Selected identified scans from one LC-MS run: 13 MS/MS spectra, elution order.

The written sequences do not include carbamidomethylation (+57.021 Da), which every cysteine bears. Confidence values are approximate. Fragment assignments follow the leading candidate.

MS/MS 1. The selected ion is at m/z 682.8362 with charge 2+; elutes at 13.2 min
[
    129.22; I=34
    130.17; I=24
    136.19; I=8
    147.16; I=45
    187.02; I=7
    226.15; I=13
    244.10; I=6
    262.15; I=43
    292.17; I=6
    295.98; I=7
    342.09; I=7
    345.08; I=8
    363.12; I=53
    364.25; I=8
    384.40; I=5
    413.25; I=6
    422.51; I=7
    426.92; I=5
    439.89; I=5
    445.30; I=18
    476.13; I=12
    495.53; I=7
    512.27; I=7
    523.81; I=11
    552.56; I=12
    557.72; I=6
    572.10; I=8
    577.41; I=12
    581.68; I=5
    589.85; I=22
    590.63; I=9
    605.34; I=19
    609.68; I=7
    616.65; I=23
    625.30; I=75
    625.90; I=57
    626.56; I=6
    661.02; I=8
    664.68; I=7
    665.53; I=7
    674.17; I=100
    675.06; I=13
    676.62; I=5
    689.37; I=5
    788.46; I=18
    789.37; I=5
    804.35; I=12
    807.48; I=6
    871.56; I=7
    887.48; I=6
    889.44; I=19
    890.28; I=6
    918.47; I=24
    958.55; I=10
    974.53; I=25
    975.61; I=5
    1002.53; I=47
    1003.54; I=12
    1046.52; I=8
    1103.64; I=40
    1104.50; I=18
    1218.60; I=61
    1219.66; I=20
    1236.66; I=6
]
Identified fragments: {"147.16": "y1 +K", "262.15": "y2 +D", "363.12": "y3 +T", "577.41": "y5 +TI", "807.48": "y7 +TE", "589.85": "y10++ +SQR", "625.30": "y11++ +A", "187.02": "b2 +DA", "788.46": "b7", "889.44": "b8 +T", "445.30": "b8++", "1002.53": "b9 +I", "1103.64": "b10 +T", "552.56": "b10++", "1218.60": "b11 +D", "129.22": "y1-H2O", "244.10": "y2-H2O", "689.37": "y6-NH3", "871.56": "b8-H2O", "974.53": "a9", "674.17": "prec-H2O++", "364.25": "y3 iso1", "890.28": "b8 iso1", "1003.54": "b9 iso1", "1104.50": "b10 iso1", "1219.66": "b11 iso1"}
Potential peptides:
1) DASQRTETITDK (firm, 99%)
Explained intensity: 65%
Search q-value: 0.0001

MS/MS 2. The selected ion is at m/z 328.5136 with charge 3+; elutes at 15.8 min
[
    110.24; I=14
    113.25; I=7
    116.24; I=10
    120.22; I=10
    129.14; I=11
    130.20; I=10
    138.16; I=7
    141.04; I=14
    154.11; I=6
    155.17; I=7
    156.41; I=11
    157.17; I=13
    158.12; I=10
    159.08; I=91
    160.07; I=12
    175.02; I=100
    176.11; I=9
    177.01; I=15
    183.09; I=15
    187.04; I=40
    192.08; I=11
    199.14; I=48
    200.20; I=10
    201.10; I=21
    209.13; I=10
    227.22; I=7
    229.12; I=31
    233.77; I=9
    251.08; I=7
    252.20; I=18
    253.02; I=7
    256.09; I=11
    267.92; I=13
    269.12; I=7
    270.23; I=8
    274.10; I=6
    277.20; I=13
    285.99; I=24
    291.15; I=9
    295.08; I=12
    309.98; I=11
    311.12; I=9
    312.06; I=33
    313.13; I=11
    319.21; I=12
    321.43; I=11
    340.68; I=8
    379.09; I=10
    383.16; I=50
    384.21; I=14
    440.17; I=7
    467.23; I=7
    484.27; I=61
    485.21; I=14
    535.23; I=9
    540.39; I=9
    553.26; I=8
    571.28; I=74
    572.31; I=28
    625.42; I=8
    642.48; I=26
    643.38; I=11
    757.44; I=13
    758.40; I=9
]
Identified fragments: {"175.02": "y1 +R", "312.06": "y2 +H", "383.16": "y3 +A", "484.27": "y4 +T", "571.28": "y5 +S", "642.48": "y6 +A", "757.44": "y7 +D", "379.09": "y7++", "227.22": "b2 +LL", "467.23": "y4-NH3", "553.26": "y5-H2O", "199.14": "a2", "110.24": "imm(H)", "384.21": "y3 iso1", "485.21": "y4 iso1", "572.31": "y5 iso1", "643.38": "y6 iso1"}
Potential peptides:
1) LLDASTAHR (firm, 99%)
Explained intensity: 45%
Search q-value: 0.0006
Protein match: N-acetyl-gamma-glutamyl-phosphate reductase (argC, A0A1S1P5A1)

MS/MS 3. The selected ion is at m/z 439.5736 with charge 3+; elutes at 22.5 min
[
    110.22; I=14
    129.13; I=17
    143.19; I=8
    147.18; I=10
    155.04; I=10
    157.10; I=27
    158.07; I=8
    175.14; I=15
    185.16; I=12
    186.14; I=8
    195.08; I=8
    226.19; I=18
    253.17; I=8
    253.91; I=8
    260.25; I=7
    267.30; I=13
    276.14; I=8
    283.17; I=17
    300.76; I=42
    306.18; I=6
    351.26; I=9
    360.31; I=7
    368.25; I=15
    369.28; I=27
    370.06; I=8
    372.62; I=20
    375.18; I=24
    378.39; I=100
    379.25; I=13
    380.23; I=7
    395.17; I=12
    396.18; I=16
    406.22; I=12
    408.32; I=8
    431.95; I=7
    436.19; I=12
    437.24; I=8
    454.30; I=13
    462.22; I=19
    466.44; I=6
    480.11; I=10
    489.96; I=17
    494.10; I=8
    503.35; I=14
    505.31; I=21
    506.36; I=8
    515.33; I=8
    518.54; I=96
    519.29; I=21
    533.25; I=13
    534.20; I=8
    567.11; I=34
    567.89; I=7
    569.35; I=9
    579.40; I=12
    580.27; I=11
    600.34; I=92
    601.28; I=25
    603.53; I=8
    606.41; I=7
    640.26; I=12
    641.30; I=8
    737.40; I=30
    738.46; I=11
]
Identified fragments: {"175.14": "y1 +R", "375.18": "y3 +AE", "503.35": "y4 +Q", "600.34": "y5 +P", "300.76": "y5++", "737.40": "y6 +H", "369.28": "y6++", "454.30": "y8++ +GI", "489.96": "y9++ +A", "518.54": "y10++ +G", "567.11": "y11++ +P", "378.39": "y11+++", "185.16": "b2 +LA", "360.31": "y6-H2O++", "157.10": "y1-H2O or a2", "110.22": "imm(H)", "601.28": "y5 iso1", "738.46": "y6 iso1"}
Potential peptides:
1) LAPGAGIHPQAER (firm, 99%)
Explained intensity: 55%
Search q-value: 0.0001

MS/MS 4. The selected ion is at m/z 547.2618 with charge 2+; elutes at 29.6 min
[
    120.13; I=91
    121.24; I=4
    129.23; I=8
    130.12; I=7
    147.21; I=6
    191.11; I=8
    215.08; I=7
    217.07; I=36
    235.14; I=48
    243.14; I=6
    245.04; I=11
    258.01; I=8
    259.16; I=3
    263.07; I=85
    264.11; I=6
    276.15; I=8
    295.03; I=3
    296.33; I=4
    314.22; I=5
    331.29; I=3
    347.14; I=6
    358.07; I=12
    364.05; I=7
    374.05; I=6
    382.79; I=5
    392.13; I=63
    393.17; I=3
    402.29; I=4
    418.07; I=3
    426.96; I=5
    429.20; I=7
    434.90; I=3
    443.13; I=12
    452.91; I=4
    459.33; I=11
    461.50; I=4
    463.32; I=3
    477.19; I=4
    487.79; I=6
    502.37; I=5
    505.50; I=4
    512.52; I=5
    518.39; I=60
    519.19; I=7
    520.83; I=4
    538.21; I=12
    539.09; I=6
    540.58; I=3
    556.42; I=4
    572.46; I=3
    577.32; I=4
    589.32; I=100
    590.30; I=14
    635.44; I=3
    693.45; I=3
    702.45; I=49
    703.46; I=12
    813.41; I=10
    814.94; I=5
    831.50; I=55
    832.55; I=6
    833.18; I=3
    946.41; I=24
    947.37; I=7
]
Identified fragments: {"147.21": "y1 +K", "276.15": "y2 +E", "347.14": "y3 +A", "518.39": "y5 +GN", "589.32": "y6 +A", "702.45": "y7 +L", "831.50": "y8 +E", "946.41": "y9 +D", "263.07": "b2 +FD", "392.13": "b3 +E", "947.37": "b9", "129.23": "y1-H2O", "443.13": "y4-H2O", "813.41": "y8-H2O", "245.04": "b2-H2O", "374.05": "b3-H2O", "235.14": "a2", "364.05": "a3", "477.19": "a4", "538.21": "prec-H2O++", "393.17": "b3 iso1", "519.19": "y5 iso1", "590.30": "y6 iso1", "703.46": "y7 iso1", "832.55": "y8 iso1"}
Potential peptides:
1) FDELAGNAEK (firm, 99%)
Explained intensity: 67%
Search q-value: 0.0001

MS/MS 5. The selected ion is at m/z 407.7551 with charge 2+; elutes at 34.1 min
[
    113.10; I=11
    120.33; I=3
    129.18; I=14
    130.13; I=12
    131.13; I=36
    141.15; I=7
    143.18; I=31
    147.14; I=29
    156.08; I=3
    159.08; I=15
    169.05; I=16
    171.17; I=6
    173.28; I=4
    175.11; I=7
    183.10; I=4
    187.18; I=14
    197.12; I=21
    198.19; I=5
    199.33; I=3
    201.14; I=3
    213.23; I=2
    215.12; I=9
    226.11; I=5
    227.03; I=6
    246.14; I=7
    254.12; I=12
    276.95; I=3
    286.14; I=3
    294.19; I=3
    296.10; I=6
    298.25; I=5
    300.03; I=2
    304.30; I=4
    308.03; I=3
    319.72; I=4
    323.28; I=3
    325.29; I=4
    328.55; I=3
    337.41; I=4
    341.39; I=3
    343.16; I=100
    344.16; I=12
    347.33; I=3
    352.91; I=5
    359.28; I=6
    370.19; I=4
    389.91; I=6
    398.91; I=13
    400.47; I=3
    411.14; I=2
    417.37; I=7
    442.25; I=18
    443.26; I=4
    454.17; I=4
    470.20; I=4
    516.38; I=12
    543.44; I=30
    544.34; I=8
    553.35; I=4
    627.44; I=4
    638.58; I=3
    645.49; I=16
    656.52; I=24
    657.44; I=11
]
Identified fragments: {"147.14": "y1 +K", "246.14": "y2 +V", "343.16": "y3 +P", "442.25": "y4 +V", "543.44": "y5 +T", "656.52": "y6 +L", "159.08": "b2 +GT", "129.18": "y1-H2O", "141.15": "b2-H2O", "254.12": "b3-H2O", "131.13": "a2", "398.91": "prec-H2O++", "443.26": "y4 iso1", "544.34": "y5 iso1", "657.44": "y6 iso1"}
Potential peptides:
1) GTLTVPVK (firm, 99%)
Explained intensity: 52%
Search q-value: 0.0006
Protein match: Alpha-2-macroglobulin family protein (KEC54_08140, A0AAX3WL24)

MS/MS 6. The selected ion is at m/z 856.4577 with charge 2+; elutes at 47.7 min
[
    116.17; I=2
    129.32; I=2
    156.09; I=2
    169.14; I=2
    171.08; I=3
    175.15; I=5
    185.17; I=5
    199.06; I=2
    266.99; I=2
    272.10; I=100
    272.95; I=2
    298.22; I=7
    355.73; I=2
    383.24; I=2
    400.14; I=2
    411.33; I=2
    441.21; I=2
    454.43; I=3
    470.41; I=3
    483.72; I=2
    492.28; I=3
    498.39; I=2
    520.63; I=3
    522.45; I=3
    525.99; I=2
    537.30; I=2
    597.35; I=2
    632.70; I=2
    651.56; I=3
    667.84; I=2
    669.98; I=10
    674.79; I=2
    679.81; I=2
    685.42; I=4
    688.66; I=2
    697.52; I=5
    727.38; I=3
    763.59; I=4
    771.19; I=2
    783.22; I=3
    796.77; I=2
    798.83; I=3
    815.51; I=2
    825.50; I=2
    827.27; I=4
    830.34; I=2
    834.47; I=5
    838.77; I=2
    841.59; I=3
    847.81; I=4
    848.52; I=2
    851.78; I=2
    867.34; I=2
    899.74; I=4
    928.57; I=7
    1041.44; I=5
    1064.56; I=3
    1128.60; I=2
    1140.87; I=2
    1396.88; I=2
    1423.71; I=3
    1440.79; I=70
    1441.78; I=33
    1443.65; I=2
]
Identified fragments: {"175.15": "y1 +R", "272.10": "y2 +P", "1441.78": "y14", "400.14": "b3 +RNE", "1440.79": "b14", "383.24": "b3-NH3", "129.32": "a1", "727.38": "a7"}
Potential peptides:
1) RNEALGNAILATTDPR (good, 90%)
Explained intensity: 57%
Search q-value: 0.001

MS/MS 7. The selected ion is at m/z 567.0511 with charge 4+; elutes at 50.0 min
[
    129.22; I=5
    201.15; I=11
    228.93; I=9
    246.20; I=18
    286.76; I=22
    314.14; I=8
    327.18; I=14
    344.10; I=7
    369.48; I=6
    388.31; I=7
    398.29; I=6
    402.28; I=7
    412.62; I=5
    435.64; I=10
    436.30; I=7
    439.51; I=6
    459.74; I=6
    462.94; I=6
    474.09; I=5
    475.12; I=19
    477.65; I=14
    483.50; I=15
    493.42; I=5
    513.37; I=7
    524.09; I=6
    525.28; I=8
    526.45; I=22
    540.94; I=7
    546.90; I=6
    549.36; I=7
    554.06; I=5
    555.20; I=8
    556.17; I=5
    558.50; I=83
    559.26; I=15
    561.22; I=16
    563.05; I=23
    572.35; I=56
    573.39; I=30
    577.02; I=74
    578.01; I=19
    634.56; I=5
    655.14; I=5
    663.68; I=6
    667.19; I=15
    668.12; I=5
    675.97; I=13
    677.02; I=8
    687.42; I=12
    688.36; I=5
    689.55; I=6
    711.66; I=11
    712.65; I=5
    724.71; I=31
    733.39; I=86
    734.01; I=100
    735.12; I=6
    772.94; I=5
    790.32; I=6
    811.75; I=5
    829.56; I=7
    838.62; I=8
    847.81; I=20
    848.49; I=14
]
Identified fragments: {"246.20": "y2 +VK", "475.12": "y4 +ND", "572.35": "y5 +P", "286.76": "y5++", "687.42": "y6 +D", "369.48": "b3 +LRV", "526.45": "b9++", "577.02": "b10++ +T", "675.97": "b12++ +PT", "733.39": "b13++ +D", "129.22": "y1-H2O", "667.19": "b12-H2O++", "724.71": "b13-H2O++", "838.62": "b15-H2O++", "688.36": "y6 iso1"}
Potential peptides:
1) LRVPSDRLNTPTDLDPNDVK (firm, 99%)
Explained intensity: 39%
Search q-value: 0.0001

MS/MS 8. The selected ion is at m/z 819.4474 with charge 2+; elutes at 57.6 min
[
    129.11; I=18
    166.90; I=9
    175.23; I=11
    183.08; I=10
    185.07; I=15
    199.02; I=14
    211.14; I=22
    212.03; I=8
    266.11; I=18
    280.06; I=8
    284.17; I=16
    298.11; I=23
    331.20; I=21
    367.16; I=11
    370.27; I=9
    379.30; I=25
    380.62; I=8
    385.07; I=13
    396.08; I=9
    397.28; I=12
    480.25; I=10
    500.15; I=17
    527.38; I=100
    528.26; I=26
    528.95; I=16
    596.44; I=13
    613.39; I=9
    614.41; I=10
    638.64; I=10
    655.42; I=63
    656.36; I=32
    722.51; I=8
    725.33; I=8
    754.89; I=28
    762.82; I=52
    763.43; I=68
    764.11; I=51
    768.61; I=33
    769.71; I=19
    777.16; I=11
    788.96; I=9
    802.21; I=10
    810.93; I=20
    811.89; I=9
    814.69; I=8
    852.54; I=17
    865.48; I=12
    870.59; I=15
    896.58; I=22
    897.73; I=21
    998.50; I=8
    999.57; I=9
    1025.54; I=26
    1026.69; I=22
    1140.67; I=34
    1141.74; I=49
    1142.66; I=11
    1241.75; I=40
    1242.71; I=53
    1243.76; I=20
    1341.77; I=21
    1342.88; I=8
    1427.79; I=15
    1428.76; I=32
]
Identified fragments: {"175.23": "y1 +R", "331.20": "y3 +GV", "527.38": "y5 +PV", "655.42": "y6 +Q", "768.61": "y7 +I", "385.07": "y7++", "896.58": "y8 +Q", "1025.54": "y9 +E", "1140.67": "y10 +D", "1241.75": "y11 +T", "1427.79": "y13 +SV", "762.82": "y14++ +P", "211.14": "b2 +IP", "298.11": "b3 +S", "397.28": "b4 +V", "613.39": "b6 +TD", "870.59": "b8 +EQ", "379.30": "b4-H2O", "480.25": "b5-H2O", "852.54": "b8-H2O", "183.08": "a2", "528.26": "y5 iso1", "656.36": "y6 iso1", "769.71": "y7 iso1"}
Potential peptides:
1) IPSVTDEQIQPVGVR (firm, 99%)
Explained intensity: 48%
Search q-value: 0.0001

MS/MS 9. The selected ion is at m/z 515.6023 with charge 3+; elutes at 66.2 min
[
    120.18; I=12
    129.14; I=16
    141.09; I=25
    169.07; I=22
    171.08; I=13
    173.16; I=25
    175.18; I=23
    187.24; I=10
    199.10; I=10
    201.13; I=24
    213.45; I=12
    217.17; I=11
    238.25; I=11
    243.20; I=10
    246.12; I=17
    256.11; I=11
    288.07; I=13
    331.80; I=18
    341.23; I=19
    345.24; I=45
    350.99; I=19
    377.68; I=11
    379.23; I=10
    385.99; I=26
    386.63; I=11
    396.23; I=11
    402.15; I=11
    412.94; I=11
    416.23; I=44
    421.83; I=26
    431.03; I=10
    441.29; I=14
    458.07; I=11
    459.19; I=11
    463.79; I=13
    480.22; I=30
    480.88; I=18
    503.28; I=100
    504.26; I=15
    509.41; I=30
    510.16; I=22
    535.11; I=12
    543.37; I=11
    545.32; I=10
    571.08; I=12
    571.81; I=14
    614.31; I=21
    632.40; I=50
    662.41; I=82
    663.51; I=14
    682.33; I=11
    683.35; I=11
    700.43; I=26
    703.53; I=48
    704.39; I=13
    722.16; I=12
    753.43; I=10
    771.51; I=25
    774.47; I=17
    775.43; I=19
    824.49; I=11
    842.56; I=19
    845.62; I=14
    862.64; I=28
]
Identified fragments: {"175.18": "y1 +R", "246.12": "y2 +A", "345.24": "y3 +V", "416.23": "y4 +A", "503.28": "y5 +S", "632.40": "y6 +E", "703.53": "y7 +A", "774.47": "y8 +A", "845.62": "y9 +A", "700.43": "b6", "771.51": "b7 +A", "842.56": "b8 +A", "421.83": "b8++", "441.29": "b4-NH3", "504.26": "y5 iso1", "704.39": "y7 iso1"}
Potential peptides:
1) QLSEIEAAAESAVAR (firm, 99%)
Explained intensity: 38%
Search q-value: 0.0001
Protein match: Chaperone protein ClpB (clpB, B7L2I0)

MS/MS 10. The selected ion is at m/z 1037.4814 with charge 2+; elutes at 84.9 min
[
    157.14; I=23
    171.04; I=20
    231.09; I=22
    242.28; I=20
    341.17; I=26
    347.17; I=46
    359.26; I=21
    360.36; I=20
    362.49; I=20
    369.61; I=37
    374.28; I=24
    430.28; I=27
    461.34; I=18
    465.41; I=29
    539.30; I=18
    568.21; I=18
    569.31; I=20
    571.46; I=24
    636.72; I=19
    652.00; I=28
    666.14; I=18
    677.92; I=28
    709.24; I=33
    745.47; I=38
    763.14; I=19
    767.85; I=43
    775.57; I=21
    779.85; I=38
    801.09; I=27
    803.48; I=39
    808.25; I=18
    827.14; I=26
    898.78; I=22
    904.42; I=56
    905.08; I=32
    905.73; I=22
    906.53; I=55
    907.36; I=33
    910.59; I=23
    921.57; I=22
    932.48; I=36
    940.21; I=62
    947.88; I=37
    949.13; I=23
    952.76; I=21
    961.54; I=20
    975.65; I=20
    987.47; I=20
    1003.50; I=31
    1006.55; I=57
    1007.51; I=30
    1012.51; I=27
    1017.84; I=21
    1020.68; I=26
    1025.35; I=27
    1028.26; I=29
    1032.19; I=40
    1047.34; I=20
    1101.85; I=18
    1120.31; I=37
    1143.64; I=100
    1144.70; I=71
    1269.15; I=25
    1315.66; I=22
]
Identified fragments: {"904.42": "y8", "975.65": "y9 +A", "1143.64": "y11 +PA", "779.85": "y15++", "808.25": "y16++ +G", "347.17": "b3 +ACD", "157.14": "y1-H2O", "1144.70": "y11 iso1"}
Potential peptides:
1) ACDLGDADIPAAPFADLGER (good, 90%)
Explained intensity: 19%
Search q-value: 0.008

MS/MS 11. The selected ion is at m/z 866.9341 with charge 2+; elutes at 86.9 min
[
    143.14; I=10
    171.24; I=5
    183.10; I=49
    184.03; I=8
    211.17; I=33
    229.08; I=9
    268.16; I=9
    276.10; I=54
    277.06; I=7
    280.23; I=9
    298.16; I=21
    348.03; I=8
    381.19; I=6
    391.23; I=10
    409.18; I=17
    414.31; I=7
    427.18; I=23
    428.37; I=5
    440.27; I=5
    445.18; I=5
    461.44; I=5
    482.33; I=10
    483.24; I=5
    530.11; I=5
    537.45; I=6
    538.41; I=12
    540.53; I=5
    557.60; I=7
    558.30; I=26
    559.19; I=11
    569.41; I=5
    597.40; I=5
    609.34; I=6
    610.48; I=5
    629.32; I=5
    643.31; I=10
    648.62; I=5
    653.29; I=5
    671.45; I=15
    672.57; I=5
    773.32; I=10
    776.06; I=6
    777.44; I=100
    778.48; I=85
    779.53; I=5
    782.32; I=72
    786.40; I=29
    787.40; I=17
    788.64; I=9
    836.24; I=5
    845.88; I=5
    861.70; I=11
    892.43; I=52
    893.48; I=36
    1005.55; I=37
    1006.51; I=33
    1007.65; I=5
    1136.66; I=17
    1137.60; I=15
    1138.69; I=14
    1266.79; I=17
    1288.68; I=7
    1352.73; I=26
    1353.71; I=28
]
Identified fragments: {"276.10": "y2 +TR", "391.23": "y3 +D", "538.41": "y4 +F", "609.34": "y5 +A", "777.44": "y7 +PA", "892.43": "y8 +D", "1005.55": "y9 +I", "1136.66": "y10 +M", "1352.73": "y12 +SE", "782.32": "y14++ +PL", "171.24": "b2 +AV", "268.16": "b3 +P", "381.19": "b4 +L", "597.40": "b6 +SE", "143.14": "a2", "440.27": "a5", "569.41": "a6", "893.48": "y8 iso1"}
Potential peptides:
1) AVPLSEMIDPAAFDTR (firm, 99%)
Explained intensity: 42%
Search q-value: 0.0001
Protein match: Ubiquinol-cytochrome c reductase iron-sulfur subunit (petA, A0A1S1PAB1)

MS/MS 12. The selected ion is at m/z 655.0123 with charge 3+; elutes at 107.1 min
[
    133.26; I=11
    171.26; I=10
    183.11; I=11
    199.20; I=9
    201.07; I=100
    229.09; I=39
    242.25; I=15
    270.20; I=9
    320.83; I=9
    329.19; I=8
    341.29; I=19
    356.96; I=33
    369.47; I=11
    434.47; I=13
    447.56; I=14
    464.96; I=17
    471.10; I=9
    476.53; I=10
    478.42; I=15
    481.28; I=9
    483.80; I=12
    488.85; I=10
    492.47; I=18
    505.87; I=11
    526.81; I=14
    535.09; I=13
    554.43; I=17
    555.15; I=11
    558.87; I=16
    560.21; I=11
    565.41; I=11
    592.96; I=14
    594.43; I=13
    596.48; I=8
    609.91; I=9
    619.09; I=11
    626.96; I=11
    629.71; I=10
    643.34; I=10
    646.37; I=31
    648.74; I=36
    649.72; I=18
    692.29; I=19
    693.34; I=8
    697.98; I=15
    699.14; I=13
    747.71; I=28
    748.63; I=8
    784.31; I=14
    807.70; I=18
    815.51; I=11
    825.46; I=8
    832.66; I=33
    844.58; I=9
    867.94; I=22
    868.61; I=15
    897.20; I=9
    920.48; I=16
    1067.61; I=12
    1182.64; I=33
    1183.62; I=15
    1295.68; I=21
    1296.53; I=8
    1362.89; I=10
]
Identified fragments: {"692.29": "y5", "920.48": "y7 +ID", "1067.61": "y8 +F", "1182.64": "y9 +D", "1295.68": "y10 +I", "648.74": "y10++", "697.98": "y11++ +V", "747.71": "y12++ +V", "832.66": "y14++ +GL", "867.94": "y15++ +A", "229.09": "b2 +DL", "201.07": "a2", "329.19": "a4", "356.96": "y8+++ or b4", "693.34": "y5 iso1", "1183.62": "y9 iso1", "1296.53": "y10 iso1"}
Potential peptides:
1) DLAGLVVIDFIDMEEKR (firm, 99%)
Explained intensity: 43%
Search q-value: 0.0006
Protein match: Ribonuclease E (rne, A0AAX3WBP7)

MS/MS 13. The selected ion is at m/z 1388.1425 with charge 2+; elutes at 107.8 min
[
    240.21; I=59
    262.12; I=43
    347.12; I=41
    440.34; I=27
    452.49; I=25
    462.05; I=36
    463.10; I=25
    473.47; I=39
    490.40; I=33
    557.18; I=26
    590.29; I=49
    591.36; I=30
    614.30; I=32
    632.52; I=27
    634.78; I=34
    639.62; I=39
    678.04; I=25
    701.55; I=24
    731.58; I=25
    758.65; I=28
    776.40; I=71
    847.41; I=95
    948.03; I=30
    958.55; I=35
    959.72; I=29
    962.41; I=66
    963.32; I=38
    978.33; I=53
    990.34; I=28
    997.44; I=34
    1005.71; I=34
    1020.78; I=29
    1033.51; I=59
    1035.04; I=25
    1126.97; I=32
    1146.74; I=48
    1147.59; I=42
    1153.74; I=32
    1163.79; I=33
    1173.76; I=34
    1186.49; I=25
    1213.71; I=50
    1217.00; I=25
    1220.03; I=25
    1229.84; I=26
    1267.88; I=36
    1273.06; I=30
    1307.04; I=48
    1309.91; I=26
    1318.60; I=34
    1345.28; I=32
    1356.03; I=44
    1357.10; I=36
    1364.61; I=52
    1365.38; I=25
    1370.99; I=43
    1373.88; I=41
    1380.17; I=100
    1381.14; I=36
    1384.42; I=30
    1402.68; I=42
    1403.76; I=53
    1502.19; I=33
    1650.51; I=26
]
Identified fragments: {"347.12": "y3 +DRG", "590.29": "y6 +GAD", "776.40": "y8 +GE", "847.41": "y9 +A", "962.41": "y10 +D", "1033.51": "y11 +A", "1146.74": "y12 +L", "1402.68": "y15 +GQA", "1186.49": "y24++", "632.52": "b5", "240.21": "b2-H2O", "614.30": "b5-H2O", "963.32": "y10 iso1", "1147.59": "y12 iso1"}
Potential peptides:
1) EQFNLDDLGLEVGQALADAGEGADDRG (good, 90%)
Explained intensity: 29%
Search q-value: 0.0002
Protein match: Large ribosomal subunit protein bL9 (rplI, A9W8G1)

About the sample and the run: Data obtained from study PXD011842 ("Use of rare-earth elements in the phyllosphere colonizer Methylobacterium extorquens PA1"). Organism(s): Methylorubrum extorquens PA1. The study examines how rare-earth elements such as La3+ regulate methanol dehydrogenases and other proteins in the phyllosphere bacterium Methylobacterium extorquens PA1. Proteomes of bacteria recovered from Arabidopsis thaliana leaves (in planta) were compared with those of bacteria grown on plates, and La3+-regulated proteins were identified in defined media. Cells lysed in 8 M urea by sonication, reduced with TCEP, alkylated with iodoacetamide, trypsin-digested, C18-desalted; nanoLC on a 50 cm EASY-Spray C18 column, Orbitrap Fusion DDA top-speed with HCD and ion-trap MS2. Experimental condition: strain: PA1; material: bacterial cells; setting: in planta (Arabidopsis thaliana phyllosphere). Protein digestion was performed with trypsin. The instrument was Orbitrap Fusion, and the fragmentation method was HCD. MS2 resolution: low (0.5 m/z tolerance).